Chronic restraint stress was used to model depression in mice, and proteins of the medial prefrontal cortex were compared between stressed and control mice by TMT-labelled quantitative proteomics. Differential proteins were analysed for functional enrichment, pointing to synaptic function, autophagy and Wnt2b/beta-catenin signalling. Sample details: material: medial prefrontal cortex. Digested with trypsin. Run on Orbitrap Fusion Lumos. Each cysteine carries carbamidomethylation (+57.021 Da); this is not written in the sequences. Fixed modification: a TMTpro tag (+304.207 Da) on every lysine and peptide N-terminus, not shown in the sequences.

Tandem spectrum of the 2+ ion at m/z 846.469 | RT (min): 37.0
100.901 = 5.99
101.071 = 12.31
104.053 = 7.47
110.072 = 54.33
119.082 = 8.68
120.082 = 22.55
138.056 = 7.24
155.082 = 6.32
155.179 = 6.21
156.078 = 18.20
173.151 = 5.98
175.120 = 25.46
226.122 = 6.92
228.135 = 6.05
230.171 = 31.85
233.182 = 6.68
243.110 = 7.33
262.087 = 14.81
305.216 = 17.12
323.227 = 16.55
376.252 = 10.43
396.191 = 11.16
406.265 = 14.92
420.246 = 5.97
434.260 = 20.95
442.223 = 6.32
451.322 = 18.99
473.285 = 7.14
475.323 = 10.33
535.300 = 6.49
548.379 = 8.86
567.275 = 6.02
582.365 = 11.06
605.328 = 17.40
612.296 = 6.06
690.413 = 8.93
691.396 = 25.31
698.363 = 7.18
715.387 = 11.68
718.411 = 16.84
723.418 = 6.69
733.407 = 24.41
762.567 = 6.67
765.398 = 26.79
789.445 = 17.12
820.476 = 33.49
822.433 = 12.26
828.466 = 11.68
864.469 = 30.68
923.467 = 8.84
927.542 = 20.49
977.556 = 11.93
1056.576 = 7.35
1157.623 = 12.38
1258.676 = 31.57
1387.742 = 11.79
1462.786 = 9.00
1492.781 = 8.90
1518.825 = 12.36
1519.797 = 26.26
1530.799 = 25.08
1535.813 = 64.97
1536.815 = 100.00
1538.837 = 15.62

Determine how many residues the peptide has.
It contains 12 residues.

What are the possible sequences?
ETTEVINQLQGR, 99%

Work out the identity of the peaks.
y(1) 175.12, y(4) 473.29, y(6) 715.39, y(7) 828.47, y(8) 927.54, y(9) 1056.58, y(10) 1157.62, y(11) 1258.68, b(1) 434.26, b(2) 535.30, b(4) 765.40, b(5) 864.47, b(6) 977.56, y(6)-17 698.36, a(1) 406.27, Q immonium 101.07, intact tag 305.22

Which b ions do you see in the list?
b1, b2, b4, b5 and b6.